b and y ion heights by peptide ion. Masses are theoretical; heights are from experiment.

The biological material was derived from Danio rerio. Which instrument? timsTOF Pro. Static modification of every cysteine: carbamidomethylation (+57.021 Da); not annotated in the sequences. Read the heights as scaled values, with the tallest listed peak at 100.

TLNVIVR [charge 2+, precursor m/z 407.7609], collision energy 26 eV
215.139 1 b2
274.187 6 y2
329.182 6 b3
387.271 17 y3
428.250 4 b4
486.340 25 y4
541.334 2 b5
600.383 100 y5
713.467 8 y6

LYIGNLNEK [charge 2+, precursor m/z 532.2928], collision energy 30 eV
276.155 16 y2
277.155 8 b2
390.198 19 y3
390.239 6 b3
447.260 6 b4
503.282 26 y4
561.303 1 b5
617.325 7 y5
674.347 100 y6
674.387 4 b6
787.431 69 y7
788.430 19 b7
950.494 6 y8

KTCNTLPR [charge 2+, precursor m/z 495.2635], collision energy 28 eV
272.172 12 y2
385.256 30 y3
390.181 25 b3
486.303 12 y4
504.223 19 b4
600.346 19 y5
605.271 13 b5
718.355 11 b6
760.377 100 y6
861.425 43 y7

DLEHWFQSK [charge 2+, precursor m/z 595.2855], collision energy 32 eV
358.161 27 b3
362.203 19 y3
495.220 88 b4
509.272 79 y4
681.299 30 b5
695.351 100 y5
828.367 27 b6
832.410 44 y6
956.426 11 b7
961.453 24 y7
1043.458 49 b8
1074.537 10 y8

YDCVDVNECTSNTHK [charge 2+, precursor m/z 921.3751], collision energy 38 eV
279.098 16 b2
284.172 100 y2
385.219 57 y3
439.128 85 b3
499.262 62 y4
538.197 34 b4
586.294 72 y5
653.224 57 b5
687.342 22 y6
752.292 18 b6
847.373 25 y7
866.335 56 b7
976.415 18 y8
995.378 31 b8
1090.458 65 y9
1155.408 50 b9
1189.527 43 y10
1304.554 13 y11
1403.622 66 y12

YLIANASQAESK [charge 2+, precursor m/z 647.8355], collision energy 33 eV
234.145 9 y2
277.155 67 b2
363.187 10 y3
390.239 35 b3
434.225 35 y4
461.276 9 b4
562.283 27 y5
575.319 9 b5
646.356 9 b6
649.315 67 y6
720.352 36 y7
834.395 96 y8
861.446 4 b8
905.432 100 y9
932.484 1 b9
1018.516 45 y10
1061.526 3 b10
1131.600 11 y11
1148.558 4 b11

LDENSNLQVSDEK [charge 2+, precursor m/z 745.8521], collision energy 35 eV
229.118 7 b2
276.155 16 y2
358.161 17 b3
391.182 21 y3
472.204 17 b4
478.214 100 y4
559.236 7 b5
577.283 47 y5
673.279 21 b6
705.341 19 y6
786.363 15 b7
818.425 17 y7
914.421 6 b8
932.468 9 y8
1013.490 3 b9
1019.500 20 y9
1100.522 4 b10
1133.543 25 y10
1262.586 9 y11
1377.613 5 y12